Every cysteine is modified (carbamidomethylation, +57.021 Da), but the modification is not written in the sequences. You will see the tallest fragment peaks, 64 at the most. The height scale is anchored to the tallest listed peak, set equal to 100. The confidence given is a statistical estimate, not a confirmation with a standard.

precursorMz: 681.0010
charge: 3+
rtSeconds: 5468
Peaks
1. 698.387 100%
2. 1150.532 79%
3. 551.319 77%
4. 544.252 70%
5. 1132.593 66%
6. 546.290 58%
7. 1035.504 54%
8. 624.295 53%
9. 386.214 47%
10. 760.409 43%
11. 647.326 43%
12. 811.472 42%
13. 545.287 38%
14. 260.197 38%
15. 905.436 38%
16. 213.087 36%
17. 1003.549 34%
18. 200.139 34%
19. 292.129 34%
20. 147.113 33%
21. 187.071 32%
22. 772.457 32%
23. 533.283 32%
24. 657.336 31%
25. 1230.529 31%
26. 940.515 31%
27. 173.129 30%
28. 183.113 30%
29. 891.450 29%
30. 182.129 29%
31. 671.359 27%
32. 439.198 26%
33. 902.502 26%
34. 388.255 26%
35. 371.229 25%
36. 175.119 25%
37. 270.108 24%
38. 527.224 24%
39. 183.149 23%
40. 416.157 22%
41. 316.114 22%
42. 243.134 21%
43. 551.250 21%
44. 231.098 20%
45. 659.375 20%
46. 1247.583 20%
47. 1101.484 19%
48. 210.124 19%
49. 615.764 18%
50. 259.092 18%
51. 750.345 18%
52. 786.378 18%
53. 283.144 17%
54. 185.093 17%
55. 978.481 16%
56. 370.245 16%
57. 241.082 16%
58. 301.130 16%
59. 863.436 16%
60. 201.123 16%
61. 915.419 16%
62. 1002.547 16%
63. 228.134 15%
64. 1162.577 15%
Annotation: 698.387 (y5), 551.319 (y4), 544.252 (b4), 811.472 (y6), 260.197 (y2), 147.113 (y1), 657.336 (b5), 1230.529 (b10), 940.515 (y7), 439.198 (int(FYQ)), 388.255 (y3), 371.229 (y3-17), 527.224 (b4-17), 416.157 (int(DYH)), 316.114 (int(EEG)), 551.250 (b9^2+), 1101.484 (b9), 615.764 (b10^2+), 786.378 (b6), 370.245 (y3-18), 915.419 (b7)
Ranked matches:
1. KDYHIEEGEELFYQLK, 0.99
Modifications: none | Bonds covered: 11 of 15 | Organism: Dicentrarchus labrax | Order not shown by the fragments: K1-H4, G8-E9

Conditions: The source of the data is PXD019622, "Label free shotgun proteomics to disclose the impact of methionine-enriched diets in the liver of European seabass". Material from Dicentrarchus labrax was analysed. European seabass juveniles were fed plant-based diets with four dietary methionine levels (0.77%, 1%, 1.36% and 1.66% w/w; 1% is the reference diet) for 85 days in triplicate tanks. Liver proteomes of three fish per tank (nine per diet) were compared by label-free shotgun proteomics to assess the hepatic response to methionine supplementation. Recorded for this sample: material: liver; time: 85 days of feeding. Digested with trypsin. Mass spectrometer: Q Exactive.